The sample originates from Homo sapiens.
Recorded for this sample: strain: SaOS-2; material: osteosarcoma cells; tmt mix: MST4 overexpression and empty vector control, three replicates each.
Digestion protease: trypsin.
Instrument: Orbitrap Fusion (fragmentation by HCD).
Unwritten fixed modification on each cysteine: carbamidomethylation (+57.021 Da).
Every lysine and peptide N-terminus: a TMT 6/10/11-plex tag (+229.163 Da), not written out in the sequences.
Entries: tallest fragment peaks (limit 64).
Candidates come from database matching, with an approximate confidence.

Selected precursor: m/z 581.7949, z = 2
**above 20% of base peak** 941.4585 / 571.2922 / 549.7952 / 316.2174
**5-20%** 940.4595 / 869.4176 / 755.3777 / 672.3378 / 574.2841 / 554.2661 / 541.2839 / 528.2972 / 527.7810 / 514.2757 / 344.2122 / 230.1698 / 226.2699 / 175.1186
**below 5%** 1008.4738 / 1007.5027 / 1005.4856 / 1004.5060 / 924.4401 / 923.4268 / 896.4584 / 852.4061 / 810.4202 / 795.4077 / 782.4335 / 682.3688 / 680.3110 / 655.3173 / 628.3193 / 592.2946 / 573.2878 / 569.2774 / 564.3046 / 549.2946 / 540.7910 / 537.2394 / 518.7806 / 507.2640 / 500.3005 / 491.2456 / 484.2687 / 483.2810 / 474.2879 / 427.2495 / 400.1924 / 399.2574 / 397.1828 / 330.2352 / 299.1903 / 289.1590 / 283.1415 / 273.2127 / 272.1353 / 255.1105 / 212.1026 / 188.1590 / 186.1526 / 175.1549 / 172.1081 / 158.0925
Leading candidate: NM(ox)TPGQNR (confidence 0.98)
Mods: oxidation on M2 | Molecular formula: C43[13C]4H80N15[15N]O16S | Precursor mass error: -0.9 ppm | Intensity explained: 65% | Bonds covered: 5 of 7 | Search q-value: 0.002 | Measured neutral mass: 1161.575 Da
Assigned peaks: [(158.0925, "y(1)-NH3"), (175.1186, "y(1)"), (230.1698, "tag ion"), (272.1353, "y(2)-NH3"), (283.1415, "internal PGQ"), (289.1590, "y(2)"), (316.2174, "a(1)"), (344.2122, "b(1)"), (397.1828, "internal PGQN"), (400.1924, "y(3)-NH3"), (427.2495, "b(2)-CH4SO"), (491.2456, "b(2)"), (528.2972, "b(3)-CH4SO"), (549.7952, "prec-CH4SO++"), (554.2661, "y(5)-NH3"), (564.3046, "a(3)"), (571.2922, "y(5)"), (574.2841, "b(3)-H2O"), (592.2946, "b(3)"), (655.3173, "y(6)-NH3"), (672.3378, "y(6)"), (682.3688, "b(5)-CH4SO"), (755.3777, "y(7)-CH4SO")]